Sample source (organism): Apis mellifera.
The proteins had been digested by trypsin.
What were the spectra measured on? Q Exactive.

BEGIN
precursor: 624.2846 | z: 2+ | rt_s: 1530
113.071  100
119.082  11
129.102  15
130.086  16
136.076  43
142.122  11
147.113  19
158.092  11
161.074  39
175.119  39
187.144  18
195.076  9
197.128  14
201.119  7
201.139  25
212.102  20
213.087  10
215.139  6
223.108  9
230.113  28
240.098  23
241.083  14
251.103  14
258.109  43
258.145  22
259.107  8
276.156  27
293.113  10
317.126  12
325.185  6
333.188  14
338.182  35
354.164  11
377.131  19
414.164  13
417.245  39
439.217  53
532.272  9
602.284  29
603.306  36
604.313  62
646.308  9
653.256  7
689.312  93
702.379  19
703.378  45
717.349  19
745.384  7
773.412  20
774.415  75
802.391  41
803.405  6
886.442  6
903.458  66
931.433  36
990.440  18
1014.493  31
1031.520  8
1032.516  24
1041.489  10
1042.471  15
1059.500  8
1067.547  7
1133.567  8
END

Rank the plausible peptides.
GMQEISYYEK
Match probability: 99%
Could also be: nothing close

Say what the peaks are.
689.312 (y5), 439.217 (y3), 136.076 (Imm-Y), 802.391 (y6), 161.074 (a2), 931.433 (y7), 602.284 (y4), 276.156 (y2), 258.145 (y2-H2O), 147.113 (y1), 130.086 (y1-NH3), 129.102 (y1-H2O), 1042.471 (y8-NH3), 414.164 (int SYY), 317.126 (b3), 1041.489 (y8-H2O), 1059.500 (y8)
Probable co-eluting peptide: LTQEAVADLER, charge 2, m/z 622.83; its peaks: 175.119 (y1), 215.139 (b2), 417.245 (y3), 532.272 (y4), 603.306 (y5), 702.379 (y6), 773.412 (y7)